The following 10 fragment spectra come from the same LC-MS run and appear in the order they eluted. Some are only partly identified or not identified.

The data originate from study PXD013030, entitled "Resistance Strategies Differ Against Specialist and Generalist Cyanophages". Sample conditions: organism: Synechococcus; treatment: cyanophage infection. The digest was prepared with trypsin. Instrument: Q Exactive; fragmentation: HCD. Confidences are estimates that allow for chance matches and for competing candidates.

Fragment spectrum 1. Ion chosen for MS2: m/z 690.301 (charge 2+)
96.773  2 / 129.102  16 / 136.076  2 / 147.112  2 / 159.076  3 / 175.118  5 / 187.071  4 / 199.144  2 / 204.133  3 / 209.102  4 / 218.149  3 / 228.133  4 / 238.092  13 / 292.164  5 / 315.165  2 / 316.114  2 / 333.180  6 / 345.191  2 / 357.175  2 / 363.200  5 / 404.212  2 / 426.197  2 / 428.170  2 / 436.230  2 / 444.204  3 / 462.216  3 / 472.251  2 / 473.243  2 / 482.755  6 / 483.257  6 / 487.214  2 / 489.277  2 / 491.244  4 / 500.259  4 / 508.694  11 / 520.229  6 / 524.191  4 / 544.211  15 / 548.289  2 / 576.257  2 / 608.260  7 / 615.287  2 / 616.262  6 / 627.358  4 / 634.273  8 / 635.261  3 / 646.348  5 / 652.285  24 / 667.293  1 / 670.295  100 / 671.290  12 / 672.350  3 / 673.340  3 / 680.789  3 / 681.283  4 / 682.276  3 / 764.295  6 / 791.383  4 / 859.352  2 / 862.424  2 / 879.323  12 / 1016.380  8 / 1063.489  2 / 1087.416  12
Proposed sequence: YKAHDEDNAC(cam)R selected as M+1
Confidence in the match: probable, 90%
Modifications: carbamidomethylation on C10 | Share of listed intensity explained: 27%
Ions assigned: 136.076 (Y immonium); 175.118 (y1); 292.164 (b2); 345.191 (b3-H2O); 363.200 (b3); 500.259 (b4); 508.694 (y8++); 520.229 (y4); 544.211 (y9++); 608.260 (y10++); 615.287 (b5); 680.789 (precursor-H2O++); 681.283 (precursor-NH3++); 764.295 (y6); 859.352 (b7); 879.323 (y7); 1016.380 (y8); 1087.416 (y9)

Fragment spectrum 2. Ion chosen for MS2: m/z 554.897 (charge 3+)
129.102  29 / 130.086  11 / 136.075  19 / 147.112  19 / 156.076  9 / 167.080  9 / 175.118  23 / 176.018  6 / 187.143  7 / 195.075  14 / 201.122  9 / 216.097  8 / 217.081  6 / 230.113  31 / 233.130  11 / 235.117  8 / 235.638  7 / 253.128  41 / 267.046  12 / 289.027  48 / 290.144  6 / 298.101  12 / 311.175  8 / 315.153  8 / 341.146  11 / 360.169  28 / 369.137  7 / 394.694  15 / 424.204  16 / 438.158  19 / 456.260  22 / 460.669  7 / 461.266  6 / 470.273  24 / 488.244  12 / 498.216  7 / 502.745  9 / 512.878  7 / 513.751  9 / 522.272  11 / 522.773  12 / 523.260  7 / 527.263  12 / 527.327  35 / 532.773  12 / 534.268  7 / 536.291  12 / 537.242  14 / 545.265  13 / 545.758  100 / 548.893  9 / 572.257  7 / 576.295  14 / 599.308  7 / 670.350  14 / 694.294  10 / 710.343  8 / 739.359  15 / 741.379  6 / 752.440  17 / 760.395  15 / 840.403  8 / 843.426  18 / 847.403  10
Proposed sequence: QM(ox)DETDSTYDK(cam)EK
Confidence in the match: unlikely, 30%
Runners-up: QM(ox)DETDSTYDKE(cam)K (unlikely, 5%)
Positional isomers that this scan does not fully resolve.
Ions assigned, taking the likeliest candidate: 129.102 (y1-H2O); 130.086 (y1-NH3); 136.075 (Y immonium); 147.112 (y1); 461.266 (y3); 548.893 (precursor-H2O+++); 572.257 (y9++); 576.295 (y4); 694.294 (y11++); 739.359 (y5); 840.403 (y6)

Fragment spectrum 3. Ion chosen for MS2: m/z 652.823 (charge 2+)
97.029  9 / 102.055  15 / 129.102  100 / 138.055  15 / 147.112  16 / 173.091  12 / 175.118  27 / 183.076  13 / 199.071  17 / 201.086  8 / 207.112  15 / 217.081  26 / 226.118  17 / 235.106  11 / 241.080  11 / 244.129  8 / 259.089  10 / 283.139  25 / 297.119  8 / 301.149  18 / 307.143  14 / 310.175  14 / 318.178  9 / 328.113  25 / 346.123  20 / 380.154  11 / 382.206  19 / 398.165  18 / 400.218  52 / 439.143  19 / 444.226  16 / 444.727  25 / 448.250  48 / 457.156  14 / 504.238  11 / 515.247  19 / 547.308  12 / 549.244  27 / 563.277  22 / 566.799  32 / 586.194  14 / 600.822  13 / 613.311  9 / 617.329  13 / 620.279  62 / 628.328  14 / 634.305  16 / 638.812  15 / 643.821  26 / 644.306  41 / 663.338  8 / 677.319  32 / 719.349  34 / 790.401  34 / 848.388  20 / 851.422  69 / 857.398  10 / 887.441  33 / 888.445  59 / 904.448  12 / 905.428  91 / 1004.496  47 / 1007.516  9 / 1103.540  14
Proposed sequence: GDKVDLNN(deam)SSVR
Confidence in the match: confident, 99%
Modifications: deamidation on N8 | Share of listed intensity explained: 37%
Ions assigned: 175.118 (y1); 283.139 (b3-H2O); 301.149 (b3); 382.206 (b4-H2O); 400.218 (b4); 448.250 (y4); 515.247 (b5); 563.277 (y5); 566.799 (y10++); 628.328 (b6); 643.821 (precursor-H2O++); 644.306 (precursor-NH3++); 677.319 (y6); 790.401 (y7); 857.398 (b8); 905.428 (y8); 1004.496 (y9)

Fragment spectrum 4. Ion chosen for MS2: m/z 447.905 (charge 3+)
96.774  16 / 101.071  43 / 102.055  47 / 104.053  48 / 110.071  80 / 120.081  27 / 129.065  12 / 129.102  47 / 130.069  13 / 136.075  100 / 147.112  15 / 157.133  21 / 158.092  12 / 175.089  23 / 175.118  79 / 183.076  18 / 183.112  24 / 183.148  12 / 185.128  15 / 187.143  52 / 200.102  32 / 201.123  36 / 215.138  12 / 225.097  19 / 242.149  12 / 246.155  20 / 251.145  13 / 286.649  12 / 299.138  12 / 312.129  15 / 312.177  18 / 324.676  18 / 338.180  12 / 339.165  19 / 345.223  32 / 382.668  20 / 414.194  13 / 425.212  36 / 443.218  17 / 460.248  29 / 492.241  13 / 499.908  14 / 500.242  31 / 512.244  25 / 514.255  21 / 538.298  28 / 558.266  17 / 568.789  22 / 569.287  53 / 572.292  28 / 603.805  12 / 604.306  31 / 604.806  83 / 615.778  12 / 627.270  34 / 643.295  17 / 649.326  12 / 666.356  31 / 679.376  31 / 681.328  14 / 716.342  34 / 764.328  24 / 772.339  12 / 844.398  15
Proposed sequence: AQAILQGSPYHR selected as M+1
Confidence in the match: probable, 90%
Modifications: none | Share of listed intensity explained: 28%
Ions assigned: 101.071 (Q immonium); 110.071 (H immonium); 136.075 (Y immonium); 158.092 (y1-NH3); 175.118 (y1); 183.076 (b2-NH3); 200.102 (b2); 286.649 (y4++); 312.177 (y2); 414.194 (y7-NH3++); 572.292 (y4); 716.342 (y6); 844.398 (y7)

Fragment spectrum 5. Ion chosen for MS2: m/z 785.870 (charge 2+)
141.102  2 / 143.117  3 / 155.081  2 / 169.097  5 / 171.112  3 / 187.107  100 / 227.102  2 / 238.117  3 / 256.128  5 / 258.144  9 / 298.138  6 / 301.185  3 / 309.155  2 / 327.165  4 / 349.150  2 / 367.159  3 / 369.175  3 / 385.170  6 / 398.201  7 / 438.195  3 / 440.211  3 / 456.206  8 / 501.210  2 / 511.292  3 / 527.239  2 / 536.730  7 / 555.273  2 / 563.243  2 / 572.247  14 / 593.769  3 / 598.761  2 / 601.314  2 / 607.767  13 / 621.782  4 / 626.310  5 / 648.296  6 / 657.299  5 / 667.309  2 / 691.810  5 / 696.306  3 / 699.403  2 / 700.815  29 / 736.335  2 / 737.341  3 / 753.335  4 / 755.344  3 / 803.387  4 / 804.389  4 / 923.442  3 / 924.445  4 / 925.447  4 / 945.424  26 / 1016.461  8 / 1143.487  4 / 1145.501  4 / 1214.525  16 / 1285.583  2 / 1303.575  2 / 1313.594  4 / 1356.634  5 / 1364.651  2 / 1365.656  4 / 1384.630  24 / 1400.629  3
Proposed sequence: unassigned

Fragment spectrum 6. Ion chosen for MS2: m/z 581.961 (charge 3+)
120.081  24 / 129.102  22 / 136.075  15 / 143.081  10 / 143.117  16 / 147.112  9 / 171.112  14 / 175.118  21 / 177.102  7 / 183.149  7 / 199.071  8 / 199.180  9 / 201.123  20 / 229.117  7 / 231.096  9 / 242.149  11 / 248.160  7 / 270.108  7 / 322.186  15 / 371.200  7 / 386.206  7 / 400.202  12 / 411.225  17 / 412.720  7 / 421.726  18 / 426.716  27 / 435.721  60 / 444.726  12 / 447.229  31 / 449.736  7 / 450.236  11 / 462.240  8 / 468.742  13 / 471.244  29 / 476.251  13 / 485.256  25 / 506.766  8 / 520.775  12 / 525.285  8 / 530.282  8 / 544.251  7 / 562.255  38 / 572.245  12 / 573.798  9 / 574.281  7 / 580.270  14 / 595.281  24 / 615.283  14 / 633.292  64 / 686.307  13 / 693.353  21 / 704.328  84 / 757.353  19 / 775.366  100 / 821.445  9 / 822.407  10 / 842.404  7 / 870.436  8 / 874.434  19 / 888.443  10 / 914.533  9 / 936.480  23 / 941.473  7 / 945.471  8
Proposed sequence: M(ox)KT(-h2o)PLTEAVAAADSQGR
Confidence in the match: likely, 65%
Runners-up: M(ox)KTPLTE(-h2o)AVAAADSQGR (unlikely, 10%); M(ox)KTPLT(-h2o)EAVAAADSQGR (unlikely, 10%)
Positional isomers that this scan does not fully resolve.
Ions assigned, taking the likeliest candidate: 143.081 (internal-AA); 143.117 (internal-AV-CO); 171.112 (internal-AV); 175.118 (y1); 231.096 (internal-TE); 242.149 (internal-AVA); 400.202 (b7++); 426.716 (b8-H2O++); 435.721 (b8++); 447.229 (y4); 476.251 (b9-H2O++); 485.256 (b9++); 520.775 (b10++); 544.251 (y5-H2O); 562.255 (y5); 615.283 (y6-H2O); 633.292 (y6); 693.353 (y14++); 704.328 (y7); 757.353 (y8-H2O); 775.366 (y8); 870.436 (b8); 874.434 (y9); 945.471 (y10)

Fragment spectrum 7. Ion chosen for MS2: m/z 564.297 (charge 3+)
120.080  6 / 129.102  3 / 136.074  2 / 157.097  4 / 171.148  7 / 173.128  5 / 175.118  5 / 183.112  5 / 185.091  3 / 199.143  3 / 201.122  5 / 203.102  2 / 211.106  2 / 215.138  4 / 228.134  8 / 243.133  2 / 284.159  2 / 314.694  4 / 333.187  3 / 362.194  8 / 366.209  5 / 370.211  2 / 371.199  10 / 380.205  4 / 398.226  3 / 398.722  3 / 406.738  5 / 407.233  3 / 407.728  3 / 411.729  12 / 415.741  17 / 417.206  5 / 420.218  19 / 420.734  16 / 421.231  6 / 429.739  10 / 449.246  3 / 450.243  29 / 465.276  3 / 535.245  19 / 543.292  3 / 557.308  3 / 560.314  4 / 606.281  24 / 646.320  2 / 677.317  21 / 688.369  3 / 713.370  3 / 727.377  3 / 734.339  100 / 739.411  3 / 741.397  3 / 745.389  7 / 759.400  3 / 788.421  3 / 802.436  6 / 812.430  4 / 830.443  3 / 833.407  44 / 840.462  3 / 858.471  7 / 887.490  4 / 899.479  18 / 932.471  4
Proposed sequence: M(ox)KS(-h2o)VITTVVGAADSASR
Confidence in the match: possible, 40%
Runners-up: M(ox)KSVITT(-h2o)VVGAADSASR (unlikely, 25%); M(ox)KSVIT(-h2o)TVVGAADSASR (unlikely, 25%)
Positional isomers that this scan does not fully resolve.
Ions assigned, taking the likeliest candidate: 129.102 (internal-VG-CO); 157.097 (internal-VG); 171.148 (internal-VV-CO); 173.128 (internal-TV-CO); 175.118 (y1); 183.112 (internal-TV-H2O); 185.091 (internal-TT-H2O); 199.143 (internal-VV); 201.122 (internal-TV); 203.102 (internal-TT); 215.138 (internal-IT); 228.134 (internal-VGA); 333.187 (y3); 371.199 (b7-H2O++); 380.205 (b7++); 417.206 (y9++); 420.218 (y4); 420.734 (b8-H2O++); 421.231 (b8-NH3++); 429.739 (b8++); 535.245 (y5); 557.308 (b5); 606.281 (y6); 677.317 (y7); 734.339 (y8); 741.397 (b7-H2O); 759.400 (b7); 833.407 (y9); 840.462 (b8-H2O); 858.471 (b8); 932.471 (y10)

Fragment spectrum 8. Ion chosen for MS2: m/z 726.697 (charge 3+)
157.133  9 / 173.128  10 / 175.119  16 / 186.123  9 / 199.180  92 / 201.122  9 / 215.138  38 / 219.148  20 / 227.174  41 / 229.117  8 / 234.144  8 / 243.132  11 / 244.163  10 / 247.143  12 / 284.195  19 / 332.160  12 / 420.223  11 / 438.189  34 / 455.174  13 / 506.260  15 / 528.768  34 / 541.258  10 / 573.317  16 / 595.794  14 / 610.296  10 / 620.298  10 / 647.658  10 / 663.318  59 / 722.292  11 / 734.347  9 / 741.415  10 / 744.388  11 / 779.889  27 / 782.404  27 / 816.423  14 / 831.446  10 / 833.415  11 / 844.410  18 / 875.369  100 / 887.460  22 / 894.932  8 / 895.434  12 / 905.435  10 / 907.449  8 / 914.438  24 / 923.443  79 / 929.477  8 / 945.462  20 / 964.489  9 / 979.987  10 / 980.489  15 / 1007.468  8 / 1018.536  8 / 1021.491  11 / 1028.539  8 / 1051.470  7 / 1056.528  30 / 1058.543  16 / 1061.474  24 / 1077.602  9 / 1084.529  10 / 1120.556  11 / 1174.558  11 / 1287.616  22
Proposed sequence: K(glut)EISTAYNVLDDEAGVALR
Confidence in the match: possible, 40%
Ions assigned: 175.119 (y1); 215.138 (a1); 243.132 (b3++); 744.388 (b6); 907.449 (b7); 945.462 (y9); 1021.491 (b8); 1058.543 (y10); 1120.556 (b9)

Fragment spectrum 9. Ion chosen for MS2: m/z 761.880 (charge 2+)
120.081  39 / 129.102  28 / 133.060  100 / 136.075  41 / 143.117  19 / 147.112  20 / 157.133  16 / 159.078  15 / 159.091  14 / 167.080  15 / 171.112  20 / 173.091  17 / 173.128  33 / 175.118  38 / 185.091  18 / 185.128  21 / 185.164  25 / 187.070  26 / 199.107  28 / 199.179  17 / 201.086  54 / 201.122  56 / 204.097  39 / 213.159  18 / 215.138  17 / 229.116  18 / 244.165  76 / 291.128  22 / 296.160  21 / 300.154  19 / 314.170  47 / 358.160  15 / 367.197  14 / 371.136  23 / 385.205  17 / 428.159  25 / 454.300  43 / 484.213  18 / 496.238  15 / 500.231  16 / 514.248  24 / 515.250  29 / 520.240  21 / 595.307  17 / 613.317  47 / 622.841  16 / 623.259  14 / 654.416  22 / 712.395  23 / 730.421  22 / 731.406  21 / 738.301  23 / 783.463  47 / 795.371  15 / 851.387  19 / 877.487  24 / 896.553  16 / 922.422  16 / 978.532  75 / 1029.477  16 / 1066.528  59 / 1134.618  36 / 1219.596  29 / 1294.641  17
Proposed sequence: EAIAEVVSTM(ox)LASAN selected as M+1
Confidence in the match: confident, 99%
Modifications: oxidation on M10 | Share of listed intensity explained: 29%
Ions assigned: 133.060 (y1); 173.091 (a2); 187.070 (y2-NH3); 201.086 (b2); 204.097 (y2); 291.128 (y3); 296.160 (b3-H2O); 300.154 (internal-AEV); 314.170 (b3); 367.197 (b4-H2O); 385.205 (b4); 496.238 (b5-H2O); 514.248 (b5); 515.250 (b5 isotope); 595.307 (b6-H2O); 613.317 (b6)

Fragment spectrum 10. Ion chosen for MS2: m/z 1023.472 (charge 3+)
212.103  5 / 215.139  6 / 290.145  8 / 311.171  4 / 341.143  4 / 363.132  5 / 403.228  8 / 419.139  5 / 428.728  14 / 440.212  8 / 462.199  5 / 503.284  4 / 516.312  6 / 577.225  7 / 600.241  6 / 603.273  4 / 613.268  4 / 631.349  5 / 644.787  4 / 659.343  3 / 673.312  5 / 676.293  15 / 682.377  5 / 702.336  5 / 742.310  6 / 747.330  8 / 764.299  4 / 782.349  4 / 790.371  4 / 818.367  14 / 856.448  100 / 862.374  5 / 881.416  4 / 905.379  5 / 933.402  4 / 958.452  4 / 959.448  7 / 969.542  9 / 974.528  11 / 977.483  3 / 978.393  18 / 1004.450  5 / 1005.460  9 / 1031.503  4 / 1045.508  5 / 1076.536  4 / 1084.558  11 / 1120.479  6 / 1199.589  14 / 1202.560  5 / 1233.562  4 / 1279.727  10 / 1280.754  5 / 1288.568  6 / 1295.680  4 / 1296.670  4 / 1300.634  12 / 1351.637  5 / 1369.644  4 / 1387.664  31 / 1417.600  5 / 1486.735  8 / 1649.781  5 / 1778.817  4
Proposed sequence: DVSM(ox)QVAAC(cam)PNVEYVSTDDIPQDIIDR selected as M+2
Confidence in the match: confident, 99%
Modifications: oxidation on M4 and carbamidomethylation on C9 | Share of listed intensity explained: 67%
Ions assigned: 212.103 (internal-PN); 290.145 (y2); 311.171 (internal-PNV); 341.143 (internal-PQD); 363.132 (internal-SM(ox)Q); 403.228 (y3); 419.139 (internal-STDD); 428.728 (y7++); 440.212 (internal-PNVE); 462.199 (internal-VSM(ox)Q); 516.312 (y4); 577.225 (b5); 603.273 (internal-PNVEY); 676.293 (b6); 747.330 (b7); 790.371 (a8); 818.367 (b8); 856.448 (y7); 881.416 (y15-NH3++); 969.542 (y8); 978.393 (b9); 1084.558 (y9); 1199.589 (y10); 1288.568 (b12); 1300.634 (y11); 1369.644 (y12-H2O); 1387.664 (y12); 1417.600 (b13); 1486.735 (y13); 1649.781 (y14)